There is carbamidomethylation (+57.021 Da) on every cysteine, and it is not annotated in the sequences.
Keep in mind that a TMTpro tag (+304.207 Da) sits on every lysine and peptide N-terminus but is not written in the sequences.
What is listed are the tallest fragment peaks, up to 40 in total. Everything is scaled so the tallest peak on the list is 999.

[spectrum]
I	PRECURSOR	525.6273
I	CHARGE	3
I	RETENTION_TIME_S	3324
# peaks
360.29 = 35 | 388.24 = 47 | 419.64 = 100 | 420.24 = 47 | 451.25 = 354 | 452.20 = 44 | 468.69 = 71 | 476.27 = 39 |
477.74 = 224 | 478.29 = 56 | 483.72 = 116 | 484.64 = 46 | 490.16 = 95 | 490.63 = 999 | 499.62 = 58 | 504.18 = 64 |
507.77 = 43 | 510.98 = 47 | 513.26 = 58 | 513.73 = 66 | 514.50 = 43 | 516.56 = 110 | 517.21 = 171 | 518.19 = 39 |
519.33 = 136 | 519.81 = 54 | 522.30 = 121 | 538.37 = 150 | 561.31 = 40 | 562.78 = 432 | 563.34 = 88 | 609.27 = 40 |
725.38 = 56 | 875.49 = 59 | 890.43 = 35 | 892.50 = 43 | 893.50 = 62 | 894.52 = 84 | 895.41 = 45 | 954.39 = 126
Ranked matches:
1. NADAYVDAK - 0.70
2. NADAYDVAK - 0.20
Two adjacent residues could be the other way round.
Precursor neutral mass: 1573.860 Da
Explained peaks under the best match: 420.24 b5^2, 451.25 y1, 452.20 y1 13C, 490.16 b2, 522.30 y2, 562.78 b8^2

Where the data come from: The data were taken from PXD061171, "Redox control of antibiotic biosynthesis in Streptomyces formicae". Biological source: Streptomyces formicae. Experimental condition: material: whole-cell biomass; medium: SFM agar; time: 5 days growth. Proteins were proteolysed with trypsin. MS instrument: Orbitrap Eclipse | fragmentation: CID. Fragments were measured at unit resolution, so match them within 0.5 m/z.